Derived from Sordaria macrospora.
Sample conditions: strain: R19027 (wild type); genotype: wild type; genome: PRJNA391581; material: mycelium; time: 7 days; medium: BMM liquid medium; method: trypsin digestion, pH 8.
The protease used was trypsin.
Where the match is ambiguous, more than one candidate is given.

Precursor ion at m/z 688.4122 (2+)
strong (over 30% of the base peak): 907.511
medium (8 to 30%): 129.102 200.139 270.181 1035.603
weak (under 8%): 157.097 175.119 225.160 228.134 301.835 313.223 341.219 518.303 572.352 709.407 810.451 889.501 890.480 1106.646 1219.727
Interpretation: GVLAKPTHGNIIR
Reliability: 0.99
Molecular formula: C61H106N20O16; Theoretical neutral mass: 1374.8096 Da; Share of listed intensity explained: 98%; Organism: Sordaria macrospora; Precursor neutral mass: 1374.810 Da; Order not shown by the fragments: G1-V2, G9-I12
Fragment assignments:
ion	m/z
a2	129.102
b2	157.097
y1	175.119
int. AK	200.139
int. NI	228.134
b3	270.181
a4	313.223
b4	341.219
y9++	518.303
y5	572.352
y6	709.407
y7	810.451
y8-H2O	889.501
y8-NH3	890.480
y8	907.511
y9	1035.603
y10	1106.646
y11	1219.727